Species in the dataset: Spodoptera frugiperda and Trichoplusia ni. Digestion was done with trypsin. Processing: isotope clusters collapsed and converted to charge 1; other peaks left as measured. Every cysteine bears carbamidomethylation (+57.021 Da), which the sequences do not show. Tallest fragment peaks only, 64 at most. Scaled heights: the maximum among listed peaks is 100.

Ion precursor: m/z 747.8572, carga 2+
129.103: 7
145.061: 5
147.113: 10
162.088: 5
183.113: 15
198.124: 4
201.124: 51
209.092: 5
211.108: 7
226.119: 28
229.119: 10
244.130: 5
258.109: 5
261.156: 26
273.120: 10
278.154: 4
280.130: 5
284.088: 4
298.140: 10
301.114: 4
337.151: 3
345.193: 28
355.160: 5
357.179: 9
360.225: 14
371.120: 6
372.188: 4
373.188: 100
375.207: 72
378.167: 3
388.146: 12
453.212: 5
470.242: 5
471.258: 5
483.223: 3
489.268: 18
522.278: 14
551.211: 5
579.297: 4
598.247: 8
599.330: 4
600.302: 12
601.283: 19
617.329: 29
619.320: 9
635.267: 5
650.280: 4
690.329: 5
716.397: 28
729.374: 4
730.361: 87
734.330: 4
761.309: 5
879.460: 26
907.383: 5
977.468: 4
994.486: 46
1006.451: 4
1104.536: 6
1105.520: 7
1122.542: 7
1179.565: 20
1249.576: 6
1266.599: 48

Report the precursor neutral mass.
Taking the proton mass 1.00728 off the m/z and then multiplying by 2 gives 1493.700 Da.

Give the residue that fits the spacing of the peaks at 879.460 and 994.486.
They sit 115.026 apart, and that matches aspartate (D) (residue mass 115.027).

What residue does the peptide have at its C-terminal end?
K = lysine.

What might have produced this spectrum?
{"EVSGQDYVQEVNK": "secure"}

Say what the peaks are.
201.12 -> a2+, 1266.60 -> y11+, 994.49 -> y8+, 617.33 -> y5+, 716.40 -> y6+, 879.46 -> y7+, 261.16 -> y2+, 1179.57 -> y10+, 489.27 -> y4+, 360.23 -> y3+, 388.15 -> int. SGQD, 600.30 -> y5-NH3+, 298.14 -> b3-H2O+, 273.12 -> int. SGQ, 147.11 -> y1+, 229.12 -> b2+, 357.18 -> int. VQE, 598.25 -> b6-H2O+, 211.11 -> b2-H2O+, 1105.52 -> y9-NH3+, 129.10 -> y1-H2O+, 1122.54 -> y9+, 1249.58 -> y11-NH3+, 1104.54 -> y9-H2O+, 145.06 -> int. SG, 355.16 -> b4-H2O+, 761.31 -> b7-H2O+, 471.26 -> y4-H2O+, 244.13 -> y2-NH3+, 258.11 -> int. QE, 301.11 -> int. GQD, 1006.45 -> b9+, 977.47 -> y8-NH3+, 372.19 -> int. VSGQ, 483.22 -> b5-H2O+, 378.17 -> int. DYV

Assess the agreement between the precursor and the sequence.
Since the calculated m/z is 747.8572, the error works out to 0.0 ppm.

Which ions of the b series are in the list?
b2 and b9.

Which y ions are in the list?
y1, y2, y3, y4, y5, y6, y7, y8, y9, y10 and y11.

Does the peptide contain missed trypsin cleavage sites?
Missed sites: 0.